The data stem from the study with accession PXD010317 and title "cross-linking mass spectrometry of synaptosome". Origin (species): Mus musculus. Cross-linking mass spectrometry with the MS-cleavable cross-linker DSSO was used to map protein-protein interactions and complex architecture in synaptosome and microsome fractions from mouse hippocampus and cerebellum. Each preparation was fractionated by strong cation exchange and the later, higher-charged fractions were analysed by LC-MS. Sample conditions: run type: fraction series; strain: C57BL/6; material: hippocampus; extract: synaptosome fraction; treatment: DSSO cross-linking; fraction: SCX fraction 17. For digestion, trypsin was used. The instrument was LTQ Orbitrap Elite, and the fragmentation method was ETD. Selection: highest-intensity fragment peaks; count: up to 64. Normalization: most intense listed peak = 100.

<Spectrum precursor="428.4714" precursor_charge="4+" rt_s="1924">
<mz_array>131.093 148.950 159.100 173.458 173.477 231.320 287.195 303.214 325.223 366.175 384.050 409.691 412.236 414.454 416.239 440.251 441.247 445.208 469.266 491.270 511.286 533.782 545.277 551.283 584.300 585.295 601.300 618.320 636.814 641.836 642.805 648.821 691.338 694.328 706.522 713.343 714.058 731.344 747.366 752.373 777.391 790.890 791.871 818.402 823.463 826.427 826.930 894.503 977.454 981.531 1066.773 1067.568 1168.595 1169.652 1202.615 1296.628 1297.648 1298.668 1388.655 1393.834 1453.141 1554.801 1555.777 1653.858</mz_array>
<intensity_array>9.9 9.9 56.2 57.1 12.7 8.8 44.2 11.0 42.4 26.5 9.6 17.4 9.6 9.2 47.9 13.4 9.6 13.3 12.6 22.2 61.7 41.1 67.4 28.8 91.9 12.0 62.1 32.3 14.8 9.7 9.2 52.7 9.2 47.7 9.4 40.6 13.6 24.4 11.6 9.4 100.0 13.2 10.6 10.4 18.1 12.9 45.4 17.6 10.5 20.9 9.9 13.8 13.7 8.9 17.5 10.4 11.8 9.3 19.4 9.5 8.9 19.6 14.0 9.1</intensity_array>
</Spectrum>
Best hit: LPPDAKPSASEGEEKR
Certainty: 0.99
Formula: C72H119N21O27
Monoisotopic mass: 1709.8584 Da
Precursor mass error: -1.1 ppm
Share of listed intensity explained: 65%
Backbone bonds with an ion: 10 of 15
From protein: Protein piccolo (Pclo, Q9QYX7)
Species: Mus musculus
Observed mass: 1709.856 Da
Order taken from the database: L1-P3, K6-S8, E11-G12
Annotation:
m/z 777.391: c15++
m/z 584.300: c12++
m/z 545.277: z4
m/z 601.300: z11++
m/z 511.286: c5
m/z 159.100: z1
m/z 648.821: c13++
m/z 416.239: z3
m/z 694.328: z13++
m/z 287.195: z2
m/z 325.223: c3
m/z 713.343: c14++
m/z 618.320: y5
m/z 366.175: z6++
m/z 731.344: z6
m/z 491.270: c10++
m/z 981.531: c10
m/z 1388.655: z13+H
m/z 823.463: c8
m/z 894.503: c9
m/z 409.691: z7++
m/z 636.814: z12++
m/z 440.251: c4
m/z 445.208: z8++
m/z 303.214: y2
m/z 977.454: z9+H
m/z 1296.628: c13
m/z 412.236: c8++